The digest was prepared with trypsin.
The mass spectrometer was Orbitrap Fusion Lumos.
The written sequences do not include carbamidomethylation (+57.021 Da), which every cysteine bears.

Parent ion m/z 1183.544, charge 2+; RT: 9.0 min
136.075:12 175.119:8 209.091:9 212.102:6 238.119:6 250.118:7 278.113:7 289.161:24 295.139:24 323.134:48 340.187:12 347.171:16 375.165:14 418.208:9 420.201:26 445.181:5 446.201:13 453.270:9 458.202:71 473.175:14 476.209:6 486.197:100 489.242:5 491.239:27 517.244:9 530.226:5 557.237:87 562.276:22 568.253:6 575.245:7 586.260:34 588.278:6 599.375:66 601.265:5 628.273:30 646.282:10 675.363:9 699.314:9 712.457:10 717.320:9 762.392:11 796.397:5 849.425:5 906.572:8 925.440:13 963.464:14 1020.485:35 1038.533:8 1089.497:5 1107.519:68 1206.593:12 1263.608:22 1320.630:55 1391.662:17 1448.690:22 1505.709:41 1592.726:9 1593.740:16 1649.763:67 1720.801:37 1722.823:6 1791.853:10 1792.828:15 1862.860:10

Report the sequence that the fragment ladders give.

At charge 2+, a precursor m/z of 1183.544 gives a neutral mass of 2365.073 Da.

y series read C-terminus first; origin at water plus a proton (19.018):
y1 175.119: +156.101 = R
y? 289.161: +114.042 = a mass that would fit N, or G + G
y? 420.201: +131.040 = M
y? 491.239: +71.038 = A
y? 562.276: +71.037 = A
y? 675.363: +113.087 = L/I
y? 762.392: +87.029 = S
y? 849.425: +87.033 = S
y? 963.464: +114.039 = a mass that would fit N, or G + G
y? 1020.485: +57.021 = G
y? 1107.519: +87.034 = S
y? 1206.593: +99.074 = V
y? 1263.608: +57.015 = G
y? 1320.630: +57.022 = G
y? 1391.662: +71.032 = A
y? 1448.690: +57.028 = G
y? 1505.709: +57.019 = G
y? 1649.763: +144.054 = possibly G + S
y? 1720.801: +71.038 = A
y? 1791.853: +71.052 = A
Step from the last y ion to MH+: 574.23 = unidentified residues

The b-ion series, read from the N-terminus, with a start of 1.007 (one proton):
b? 575.245: +574.238 = unidentified residues
b? 646.282: +71.037 = A
b? 717.320: +71.038 = A

From these steps alone: [574.238 Da]AA[144.054 Da]GGAGGVSG[114.039 Da]SSLAAM[114.042 Da]R. Read L as L or I.

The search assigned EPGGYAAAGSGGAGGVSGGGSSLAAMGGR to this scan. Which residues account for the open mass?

The gap of 574.238 is EPGGYA, calculated 574.239.
The gap of 144.054 is GS, calculated 144.053.
The gap of 114.039 is GG, calculated 114.043.
The gap of 114.042 is GG, calculated 114.043.
Its calculated mass is 2365.072 Da, and the precursor gives 2365.073.

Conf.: confident
Peak assignments: 136.08: immonium Y, 175.12: y(1), 209.09: b(2)-H2O, 212.10: internal-PGG, 278.11: internal-GGY, 289.16: y(3), 323.13: b(4)-H2O, 375.17: internal-PGGY, 420.20: y(4), 446.20: internal-PGGYA, 486.20: b(5)-H2O, 491.24: y(5), 517.24: internal-PGGYAA, 557.24: b(6)-H2O, 562.28: y(6), 575.25: b(6), 628.27: b(7)-H2O, 646.28: b(7), 675.36: y(7), 699.31: b(8)-H2O, 717.32: b(8), 762.39: y(8), 849.43: y(9), 963.46: y(11), 1020.49: y(12), 1107.52: y(13), 1206.59: y(14), 1263.61: y(15), 1320.63: y(16), 1391.66: y(17), 1448.69: y(18), 1505.71: y(19), 1649.76: y(21), 1720.80: y(22), 1791.85: y(23), 1862.86: y(24)